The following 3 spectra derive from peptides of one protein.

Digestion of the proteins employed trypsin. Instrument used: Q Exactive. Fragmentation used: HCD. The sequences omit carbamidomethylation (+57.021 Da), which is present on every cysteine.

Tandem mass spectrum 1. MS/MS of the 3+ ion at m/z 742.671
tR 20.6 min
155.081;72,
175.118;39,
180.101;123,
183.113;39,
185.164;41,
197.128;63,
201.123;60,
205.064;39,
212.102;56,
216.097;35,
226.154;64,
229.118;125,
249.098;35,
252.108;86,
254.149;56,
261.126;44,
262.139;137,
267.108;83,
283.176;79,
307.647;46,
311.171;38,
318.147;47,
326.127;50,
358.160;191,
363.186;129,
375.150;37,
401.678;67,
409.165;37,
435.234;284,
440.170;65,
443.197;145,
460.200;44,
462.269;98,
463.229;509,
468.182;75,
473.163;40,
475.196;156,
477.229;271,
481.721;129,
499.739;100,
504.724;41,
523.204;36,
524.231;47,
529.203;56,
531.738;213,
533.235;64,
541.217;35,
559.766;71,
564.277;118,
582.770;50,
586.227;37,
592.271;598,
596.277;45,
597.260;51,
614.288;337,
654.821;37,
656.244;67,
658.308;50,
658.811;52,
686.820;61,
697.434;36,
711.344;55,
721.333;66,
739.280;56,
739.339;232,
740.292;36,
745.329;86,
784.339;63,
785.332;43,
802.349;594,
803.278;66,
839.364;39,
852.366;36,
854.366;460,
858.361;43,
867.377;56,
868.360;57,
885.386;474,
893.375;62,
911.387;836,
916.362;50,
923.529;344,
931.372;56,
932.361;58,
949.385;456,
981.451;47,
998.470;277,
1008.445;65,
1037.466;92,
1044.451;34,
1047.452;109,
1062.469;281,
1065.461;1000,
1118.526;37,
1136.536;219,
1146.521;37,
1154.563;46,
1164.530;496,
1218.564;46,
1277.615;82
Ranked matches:
- [Gln->pyro-Glu]-QTIHEFDGPGVIM[Oxidation]GMHNTDK: 99%
Peaks accounted for: 1065.461 -> b10, 911.387 -> b8, 592.271 -> b5, 802.349 -> y7, 463.229 -> b4, 1164.530 -> b11, 885.386 -> y8-CH4SO, 854.366 -> b7, 949.385 -> y8, 614.288 -> y5, 435.234 -> a4, 1062.469 -> y9, 998.470 -> y9-CH4SO, 477.229 -> y4, 739.339 -> b6, 1136.536 -> a11, 531.738 -> y9++, 475.196 -> y8++, 443.197 -> y8-CH4SO++, 262.139 -> y2, 363.186 -> y3, 564.277 -> a5, 1047.452 -> b10-H2O, 499.739 -> y9-CH4SO++, 1037.466 -> a10, 745.329 -> y6, 252.108 -> internal HN, 267.108 -> internal HE, 1277.615 -> b12, 468.182 -> internal HNTD, 155.081 -> internal GP, 401.678 -> y7++, 721.333 -> b6-H2O, 440.170 -> internal GMHN, 1008.445 -> b9, 533.235 -> b10++, 784.339 -> y7-H2O, 893.375 -> b8-H2O, 686.820 -> y13++, 932.361 -> y8-NH3, 212.102 -> internal GPG, 529.203 -> internal HEFD, 931.372 -> y8-H2O, 254.149 -> internal PGV, 711.344 -> a6, 658.811 -> y12++ M+1, 597.260 -> y5-NH3, 658.308 -> y12++, 582.770 -> b11++, 326.127 -> internal GMH, 318.147 -> internal IM[Oxidation]G, 524.231 -> b10-H2O++, 307.647 -> y5++, 1154.563 -> y11-CH4SO, 1218.564 -> y11, 596.277 -> y5-H2O, 460.200 -> y4-NH3, 261.126 -> internal IM[Oxidation], 504.724 -> b9++, 473.163 -> internal M[Oxidation]GMH, 205.064 -> internal M[Oxidation]G, 311.171 -> internal GPGV, 654.821 -> y13-CH4SO++, 1146.521 -> b11-H2O, 216.097 -> internal NT, 249.098 -> internal HE-H2O, 1044.451 -> y9-H2O

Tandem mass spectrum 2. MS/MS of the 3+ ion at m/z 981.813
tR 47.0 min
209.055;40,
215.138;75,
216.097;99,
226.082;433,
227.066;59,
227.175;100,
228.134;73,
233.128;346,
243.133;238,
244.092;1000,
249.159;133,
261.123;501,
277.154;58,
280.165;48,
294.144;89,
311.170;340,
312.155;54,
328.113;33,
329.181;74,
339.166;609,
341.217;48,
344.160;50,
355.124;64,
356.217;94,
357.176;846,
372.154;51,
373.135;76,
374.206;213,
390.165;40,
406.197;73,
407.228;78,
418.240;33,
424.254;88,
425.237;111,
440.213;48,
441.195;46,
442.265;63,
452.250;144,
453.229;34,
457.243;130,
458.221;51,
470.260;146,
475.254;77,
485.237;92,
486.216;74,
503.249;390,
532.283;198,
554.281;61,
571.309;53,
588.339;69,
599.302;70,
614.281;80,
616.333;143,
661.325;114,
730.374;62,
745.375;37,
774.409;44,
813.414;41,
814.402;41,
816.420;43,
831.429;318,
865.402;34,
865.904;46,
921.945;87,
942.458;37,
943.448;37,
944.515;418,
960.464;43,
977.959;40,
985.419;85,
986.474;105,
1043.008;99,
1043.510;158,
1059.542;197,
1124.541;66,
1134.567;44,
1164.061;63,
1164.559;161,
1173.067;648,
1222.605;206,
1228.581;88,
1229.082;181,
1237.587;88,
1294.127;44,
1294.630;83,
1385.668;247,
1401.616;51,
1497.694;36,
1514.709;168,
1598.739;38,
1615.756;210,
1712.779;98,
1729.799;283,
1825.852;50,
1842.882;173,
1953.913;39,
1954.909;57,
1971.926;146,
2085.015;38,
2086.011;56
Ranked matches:
- ENLLEPYIELNTEYYDLGLENRDK: 99%
Peaks accounted for: 244.092 -> b2, 357.176 -> b3, 1173.067 -> y19++, 339.166 -> b3-H2O, 261.123 -> internal PY, 226.082 -> b2-H2O, 944.515 -> y8, 503.249 -> internal LEPY, 233.128 -> internal PY-CO, 831.429 -> y7, 1729.799 -> y14, 1385.668 -> y11, 243.133 -> internal LE, 374.206 -> internal PYI, 1615.756 -> y13, 1222.605 -> y10, 532.283 -> y4, 1059.542 -> y9, 1229.082 -> y20-NH3++, 1842.882 -> y15, 1514.709 -> y12, 1164.559 -> y19-NH3++, 1043.510 -> y17++ M+1, 470.260 -> b4, 1971.926 -> y16, 452.250 -> b4-H2O, 616.333 -> internal PYIEL, 249.159 -> internal YI-CO, 661.325 -> y5, 986.474 -> y16++, 227.175 -> internal LL, 1043.008 -> y17++, 216.097 -> a2, 1712.779 -> y14-NH3, 356.217 -> internal LLE, 1228.581 -> y20-H2O++, 1237.587 -> y20++, 921.945 -> y15++, 1294.630 -> y21++ M+1, 215.138 -> internal LE-CO, 329.181 -> a3, 406.197 -> internal YIE, 228.134 -> internal NL, 599.302 -> b5, 1124.541 -> y18++, 1164.061 -> y19-H2O++, 442.265 -> a4, 730.374 -> internal PYIELN, 227.066 -> b2-NH3, 277.154 -> internal YI, 1954.909 -> y16-NH3, 2086.011 -> y17 M+1, 571.309 -> a5, 372.154 -> internal EPY-H2O, 458.221 -> internal ELNT, 1825.852 -> y15-NH3, 341.217 -> internal NLL, 865.904 -> y14++ M+1, 1294.127 -> y21++, 774.409 -> y6, 813.414 -> y7-H2O, 814.402 -> y7-NH3, 390.165 -> internal EPY, 977.959 -> y16-NH3++, 1953.913 -> y16-H2O, 2085.015 -> y17, 1598.739 -> y13-NH3, 1497.694 -> y12-NH3, 453.229 -> b4-NH3, 865.402 -> y14++, 418.240 -> y3

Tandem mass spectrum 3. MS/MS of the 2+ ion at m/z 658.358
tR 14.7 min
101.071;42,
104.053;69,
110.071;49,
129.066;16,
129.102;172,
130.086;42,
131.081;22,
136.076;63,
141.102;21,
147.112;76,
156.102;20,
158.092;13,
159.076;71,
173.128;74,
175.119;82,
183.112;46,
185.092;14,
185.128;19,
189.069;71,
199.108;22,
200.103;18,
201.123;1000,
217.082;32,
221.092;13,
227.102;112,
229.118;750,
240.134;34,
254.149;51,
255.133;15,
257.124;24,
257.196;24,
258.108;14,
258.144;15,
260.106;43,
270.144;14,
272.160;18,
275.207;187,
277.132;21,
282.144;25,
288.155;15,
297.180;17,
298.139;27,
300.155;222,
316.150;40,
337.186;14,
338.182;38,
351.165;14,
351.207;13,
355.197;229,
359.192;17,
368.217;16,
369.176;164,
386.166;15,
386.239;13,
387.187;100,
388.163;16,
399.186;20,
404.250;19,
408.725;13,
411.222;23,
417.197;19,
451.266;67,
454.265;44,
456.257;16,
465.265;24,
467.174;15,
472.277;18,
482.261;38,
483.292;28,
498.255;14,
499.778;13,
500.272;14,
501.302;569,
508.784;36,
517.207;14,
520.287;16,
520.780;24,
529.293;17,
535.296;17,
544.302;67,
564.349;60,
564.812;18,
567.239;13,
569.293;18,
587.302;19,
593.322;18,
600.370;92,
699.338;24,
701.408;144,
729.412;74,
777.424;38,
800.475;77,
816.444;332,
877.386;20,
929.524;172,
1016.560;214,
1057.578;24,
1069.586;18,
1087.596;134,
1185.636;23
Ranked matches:
- DLASLSEVPEKK: 99%
Peaks accounted for: 201.123 -> a2, 229.118 -> b2, 501.302 -> y4, 816.444 -> y7, 355.197 -> internal PEK, 300.155 -> b3, 1016.560 -> y9, 275.207 -> y2, 929.524 -> y8, 129.102 -> y1-H2O, 369.176 -> b4-H2O, 1087.596 -> y10, 227.102 -> internal PE, 387.187 -> b4, 600.370 -> y5, 147.112 -> y1, 729.412 -> y6, 159.076 -> internal AS, 544.302 -> y10++, 454.265 -> internal VPEK, 130.086 -> y1-NH3, 316.150 -> internal SEV, 482.261 -> b5-H2O, 508.784 -> y9++, 240.134 -> internal EK-H2O, 217.082 -> internal SE, 483.292 -> y4-H2O, 298.139 -> internal SEV-H2O, 282.144 -> b3-H2O, 465.265 -> y8++, 257.196 -> y2-H2O, 131.081 -> internal AS-CO, 199.108 -> internal PE-CO, 417.197 -> internal SLSE, 587.302 -> b6, 185.128 -> internal LA, 404.250 -> y3, 272.160 -> a3, 472.277 -> a5, 569.293 -> b6-H2O, 1069.586 -> y10-H2O, 535.296 -> y10-H2O++, 359.192 -> a4, 456.257 -> y8-H2O++, 258.144 -> internal EK, 288.155 -> internal SLS, 270.144 -> internal SLS-H2O, 337.186 -> internal PEK-H2O, 500.272 -> b5, 499.778 -> y9-H2O++, 386.239 -> y3-H2O, 408.725 -> y7++

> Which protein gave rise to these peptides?
Isocitrate dehydrogenase [NADP] (Cthe_0285, A3DC45, Acetivibrio thermocellus).

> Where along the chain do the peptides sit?
ENLLEPYIELNTEYYDLGLENRDK (28-51), QTIHEFDGPGVIMGMHNTDK (166-185), DLASLSEVPEKK (372-383).

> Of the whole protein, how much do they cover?
56 of 402 amino acid residues (14%).